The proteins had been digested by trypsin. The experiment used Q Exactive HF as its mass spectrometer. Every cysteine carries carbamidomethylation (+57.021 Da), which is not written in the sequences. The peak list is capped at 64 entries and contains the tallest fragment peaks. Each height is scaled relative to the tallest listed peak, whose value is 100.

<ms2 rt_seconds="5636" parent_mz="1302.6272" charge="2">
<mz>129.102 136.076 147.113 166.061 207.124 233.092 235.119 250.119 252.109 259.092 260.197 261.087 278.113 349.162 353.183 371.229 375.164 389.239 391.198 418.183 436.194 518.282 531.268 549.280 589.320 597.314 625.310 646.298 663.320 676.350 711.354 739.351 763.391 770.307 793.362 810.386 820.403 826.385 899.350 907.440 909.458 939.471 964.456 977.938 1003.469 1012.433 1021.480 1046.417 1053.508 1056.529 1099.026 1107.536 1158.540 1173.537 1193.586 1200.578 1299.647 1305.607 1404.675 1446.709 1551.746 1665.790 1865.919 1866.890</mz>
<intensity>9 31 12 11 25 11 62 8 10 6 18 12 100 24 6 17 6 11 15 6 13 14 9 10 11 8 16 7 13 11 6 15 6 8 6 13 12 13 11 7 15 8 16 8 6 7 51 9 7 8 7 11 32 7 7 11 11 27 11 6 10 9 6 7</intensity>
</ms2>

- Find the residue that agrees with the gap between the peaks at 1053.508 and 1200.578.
  The step is 147.070; phenylalanine (F) has residue mass 147.068 and matches it.

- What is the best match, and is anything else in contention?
  * YNLPHNSLNFVFHGGSGSSAEEIK, 99%

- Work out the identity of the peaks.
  {"147.113": "y1", "260.197": "y2", "389.239": "y3", "518.282": "y4", "589.320": "y5", "676.350": "y6", "820.403": "y8", "907.440": "y9", "964.456": "y10", "1021.480": "y11", "1158.540": "y12", "1305.607": "y13", "1404.675": "y14", "1551.746": "y15", "1665.790": "y16", "1865.919": "y18", "1107.536": "y21++", "278.113": "b2", "391.198": "b3", "625.310": "b5", "739.351": "b6", "826.385": "b7", "939.471": "b8", "1053.508": "b9", "1200.578": "b10", "1299.647": "b11", "1446.709": "b12", "129.102": "y1-H2O", "371.229": "y3-H2O", "1003.469": "y11-H2O", "1099.026": "y21-NH3++", "261.087": "b2-NH3", "250.119": "a2", "597.314": "a5", "711.354": "a6", "207.124": "internal-PH-CO", "235.119": "internal-PH", "252.109": "internal-HN", "259.092": "internal-EE", "349.162": "internal-PHN", "436.194": "internal-PHNS", "531.268": "internal-FVFH", "549.280": "internal-PHNSL", "663.320": "internal-PHNSLN", "136.076": "immonium Y"}